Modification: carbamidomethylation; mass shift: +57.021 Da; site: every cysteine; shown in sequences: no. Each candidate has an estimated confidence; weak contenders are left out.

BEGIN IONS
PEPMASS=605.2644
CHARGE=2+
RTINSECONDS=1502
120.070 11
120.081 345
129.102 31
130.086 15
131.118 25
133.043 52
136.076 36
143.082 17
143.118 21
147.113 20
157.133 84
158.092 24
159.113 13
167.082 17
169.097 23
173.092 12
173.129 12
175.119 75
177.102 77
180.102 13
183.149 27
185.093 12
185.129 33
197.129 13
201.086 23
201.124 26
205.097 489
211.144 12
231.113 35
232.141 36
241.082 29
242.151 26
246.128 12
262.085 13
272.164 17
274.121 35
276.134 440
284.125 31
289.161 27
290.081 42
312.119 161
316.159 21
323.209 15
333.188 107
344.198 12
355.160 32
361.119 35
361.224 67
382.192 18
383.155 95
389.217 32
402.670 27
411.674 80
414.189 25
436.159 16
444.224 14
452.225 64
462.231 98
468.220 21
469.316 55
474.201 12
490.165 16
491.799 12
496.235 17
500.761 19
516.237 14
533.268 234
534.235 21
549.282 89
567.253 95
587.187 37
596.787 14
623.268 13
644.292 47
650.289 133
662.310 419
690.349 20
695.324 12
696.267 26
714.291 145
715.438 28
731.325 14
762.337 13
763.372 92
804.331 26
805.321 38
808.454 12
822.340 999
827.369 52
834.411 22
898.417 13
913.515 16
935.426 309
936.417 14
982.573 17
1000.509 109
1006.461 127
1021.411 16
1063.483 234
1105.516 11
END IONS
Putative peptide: (-17.03)-QEAAIM(+15.99)DYNR
Match confidence: 0.90
Modified residues: cyclisation to pyroglutamate on the N-terminus and oxidation on M6
Theoretical neutral mass: 1208.5132 Da
Mass error: +0.9 ppm
Bonds covered: 8 of 9
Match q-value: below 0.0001
Taxon: Homo sapiens
Order taken from the database: Q1-E2
Peak labels: [(312.119, "b3"), (714.291, "y5"), (650.289, "y5-CH4SO"), (567.253, "y4"), (383.155, "b4"), (763.372, "y6-CH4SO"), (175.119, "y1"), (452.225, "y3"), (827.369, "y6"), (136.076, "Y immonium"), (355.160, "a4"), (284.125, "a3"), (241.082, "b2"), (289.161, "y2"), (414.189, "y6++"), (158.092, "y1-NH3"), (834.411, "y7-CH4SO"), (382.192, "y6-CH4SO++"), (496.235, "b5"), (898.417, "y7")]
Another precursor seems to contribute: FGALCEAETGR (2+), giving b2 205.097, y2 232.141, b3 276.134, y3 333.188, b4 389.217, y4 462.231, y5 533.268, y6 662.310, y7 822.340, y8 935.426, y9 1006.461, y10 1063.483

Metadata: The sample was taken from Homo sapiens. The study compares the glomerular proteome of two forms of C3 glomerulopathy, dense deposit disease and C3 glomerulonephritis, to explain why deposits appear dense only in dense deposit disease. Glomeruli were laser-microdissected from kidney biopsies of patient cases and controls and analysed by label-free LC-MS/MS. FFPE kidney sections; glomeruli laser-microdissected, heat-extracted in Tris/zwittergent, reduced (TCEP), alkylated, trypsin/LysC digested; nanoLC C18 80-min gradient, DDA on Orbitrap Exploris 480 or Q Exactive HF. The protein sample was treated with trypsin for digestion.